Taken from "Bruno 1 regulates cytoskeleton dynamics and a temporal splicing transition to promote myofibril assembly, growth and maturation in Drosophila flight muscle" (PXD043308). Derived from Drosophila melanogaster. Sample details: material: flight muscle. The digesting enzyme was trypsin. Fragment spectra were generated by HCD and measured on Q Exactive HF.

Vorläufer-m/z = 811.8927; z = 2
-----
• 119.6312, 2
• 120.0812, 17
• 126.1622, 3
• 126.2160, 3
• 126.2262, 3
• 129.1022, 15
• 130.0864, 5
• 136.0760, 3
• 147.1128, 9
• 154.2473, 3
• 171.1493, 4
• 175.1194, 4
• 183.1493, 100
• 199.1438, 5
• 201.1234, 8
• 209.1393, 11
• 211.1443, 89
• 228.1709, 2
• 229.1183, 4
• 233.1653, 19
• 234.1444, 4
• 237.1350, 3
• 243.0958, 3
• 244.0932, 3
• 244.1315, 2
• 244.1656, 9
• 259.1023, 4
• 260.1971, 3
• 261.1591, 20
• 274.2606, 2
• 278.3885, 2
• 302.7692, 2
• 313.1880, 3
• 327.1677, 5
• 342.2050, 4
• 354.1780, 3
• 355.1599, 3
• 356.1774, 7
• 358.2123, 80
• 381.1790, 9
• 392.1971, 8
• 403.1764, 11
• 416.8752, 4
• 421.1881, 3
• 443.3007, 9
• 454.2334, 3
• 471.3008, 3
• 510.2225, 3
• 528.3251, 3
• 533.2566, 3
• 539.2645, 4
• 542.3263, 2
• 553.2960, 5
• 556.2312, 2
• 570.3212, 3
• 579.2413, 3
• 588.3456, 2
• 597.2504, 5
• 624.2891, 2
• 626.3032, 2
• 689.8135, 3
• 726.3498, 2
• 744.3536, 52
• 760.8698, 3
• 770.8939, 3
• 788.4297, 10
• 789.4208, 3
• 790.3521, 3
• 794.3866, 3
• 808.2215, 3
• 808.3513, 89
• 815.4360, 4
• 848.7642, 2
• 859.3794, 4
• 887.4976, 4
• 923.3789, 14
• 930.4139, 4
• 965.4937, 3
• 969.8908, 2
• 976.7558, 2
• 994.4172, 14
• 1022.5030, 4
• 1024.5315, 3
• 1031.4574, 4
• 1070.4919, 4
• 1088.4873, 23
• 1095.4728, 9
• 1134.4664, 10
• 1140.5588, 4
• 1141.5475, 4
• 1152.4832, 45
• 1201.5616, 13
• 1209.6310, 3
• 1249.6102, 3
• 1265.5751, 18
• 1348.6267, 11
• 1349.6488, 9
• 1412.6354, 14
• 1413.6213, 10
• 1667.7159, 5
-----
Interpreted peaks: y1 +K 147.1128, y2 +S 234.1444, y3 +M[Oxidation] 381.1790, y4 +E 510.2225, y5 +S 597.2504, y7 +PN 808.3513, y8 +D 923.3789, y9 +A 994.4172, y10 +T 1095.4728, y11 +G 1152.4832, y12 +L 1265.5751, y13 +F 1412.6354, b2 +PI 211.1443, b3 +F 358.2123, b4 +L 471.3008, b5 +G 528.3251, b8 +TAD 815.4360, y1-H2O 129.1022, y1-NH3 130.0864, y5-CH4SO 533.2566, y5-H2O 579.2413, y7-CH4SO 744.3536, y8-CH4SO 859.3794, y9-CH4SO 930.4139, y11-CH4SO 1088.4873, y11-H2O 1134.4664, y12-H2O^2 624.2891, a2 183.1493, a4 443.3007, internal IF-CO 233.1653, internal IF 261.1591, imm(F) 120.0812
Best hit: PIFLGTADPNSEM[Oxidation]SK
How sure: very strong, 99%
Also possible: none in contention
Calculated mass: 1621.7658 Da | Intensity explained: 71% | Order not shown by the fragments: P1-I2, P9-N10